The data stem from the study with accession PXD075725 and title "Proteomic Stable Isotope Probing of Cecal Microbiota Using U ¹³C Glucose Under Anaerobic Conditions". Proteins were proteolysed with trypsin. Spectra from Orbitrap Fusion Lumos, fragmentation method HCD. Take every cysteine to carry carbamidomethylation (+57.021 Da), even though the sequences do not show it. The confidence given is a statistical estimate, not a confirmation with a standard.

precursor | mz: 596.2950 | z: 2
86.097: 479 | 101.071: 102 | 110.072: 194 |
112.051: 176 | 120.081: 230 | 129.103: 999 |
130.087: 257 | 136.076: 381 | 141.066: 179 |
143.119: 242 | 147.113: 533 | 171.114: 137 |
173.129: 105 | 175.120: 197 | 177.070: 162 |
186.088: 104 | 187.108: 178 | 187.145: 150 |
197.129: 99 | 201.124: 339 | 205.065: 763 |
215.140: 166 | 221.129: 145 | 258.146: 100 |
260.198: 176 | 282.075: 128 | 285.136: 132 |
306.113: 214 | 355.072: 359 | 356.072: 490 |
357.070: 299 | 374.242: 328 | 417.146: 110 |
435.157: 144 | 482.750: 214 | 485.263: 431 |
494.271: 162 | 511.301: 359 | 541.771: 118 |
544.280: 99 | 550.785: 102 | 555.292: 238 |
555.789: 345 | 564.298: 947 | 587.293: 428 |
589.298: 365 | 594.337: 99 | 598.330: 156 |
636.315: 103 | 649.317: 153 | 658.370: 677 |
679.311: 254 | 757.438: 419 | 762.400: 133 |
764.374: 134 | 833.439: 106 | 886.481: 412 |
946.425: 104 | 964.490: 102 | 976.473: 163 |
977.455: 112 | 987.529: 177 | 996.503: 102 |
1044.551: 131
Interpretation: M(+15.99)GTEVFHNLK
Confidence in the match: near certain
PTMs: oxidation on M1 | Elemental formula: C52H82N14O16S | Mass error: +0.0 ppm | Matched intensity: 56% | Bond coverage: 9 of 9 | Measured neutral mass: 1190.575 Da | Order not fixed by the main ion series: none
Fragment ions: {"147.113": "y1 +K", "260.198": "y2 +L", "374.242": "y3 +N", "511.301": "y4 +H", "658.370": "y5 +F", "757.438": "y6 +V", "886.481": "y7 +E", "987.529": "y8 +T", "494.271": "y8^2", "1044.551": "y9 +G", "205.065": "b2 +M(+15.99)G", "306.113": "b3 +T", "435.157": "b4 +E", "129.103": "y1-18", "130.087": "y1-17", "485.263": "y8-18^2", "141.066": "b2-64", "417.146": "b4-18", "177.070": "a2", "564.298": "parent-64^2", "587.293": "parent-18^2", "285.136": "internal-FH", "86.097": "Imm-L/I", "110.072": "Imm-H", "120.081": "Imm-F"}